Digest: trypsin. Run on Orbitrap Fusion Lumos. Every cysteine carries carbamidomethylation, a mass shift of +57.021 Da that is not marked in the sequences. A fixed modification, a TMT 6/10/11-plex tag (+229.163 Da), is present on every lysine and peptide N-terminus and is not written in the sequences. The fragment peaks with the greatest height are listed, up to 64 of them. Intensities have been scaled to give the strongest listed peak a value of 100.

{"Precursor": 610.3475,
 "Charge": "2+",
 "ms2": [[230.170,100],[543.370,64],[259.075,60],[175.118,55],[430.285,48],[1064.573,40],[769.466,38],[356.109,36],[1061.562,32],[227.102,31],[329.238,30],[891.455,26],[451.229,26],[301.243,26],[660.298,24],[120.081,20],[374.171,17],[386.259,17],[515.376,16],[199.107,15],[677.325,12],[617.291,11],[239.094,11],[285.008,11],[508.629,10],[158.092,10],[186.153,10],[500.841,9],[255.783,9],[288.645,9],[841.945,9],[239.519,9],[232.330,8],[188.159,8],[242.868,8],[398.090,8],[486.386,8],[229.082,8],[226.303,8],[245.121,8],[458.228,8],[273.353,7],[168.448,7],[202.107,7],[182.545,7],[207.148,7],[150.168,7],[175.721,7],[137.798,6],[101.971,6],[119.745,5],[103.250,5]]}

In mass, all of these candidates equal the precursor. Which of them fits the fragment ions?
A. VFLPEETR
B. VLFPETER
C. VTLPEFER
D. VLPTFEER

Select C (VTLPEFER). b and y ions that find a matching peak: 3 for A, 3 for B, 8 for C and 3 for D.

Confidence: 0.90
Peak identities:
120.08,Imm-F
158.09,y1-NH3
175.12,y1
199.11,internal-PE-CO
227.10,internal-PE
230.17,intact tag
301.24,a1
329.24,b1
374.17,internal-PEF
430.29,b2
451.23,y3
515.38,a3
543.37,b3
660.30,y5-NH3
677.33,y5
769.47,b5
891.46,y7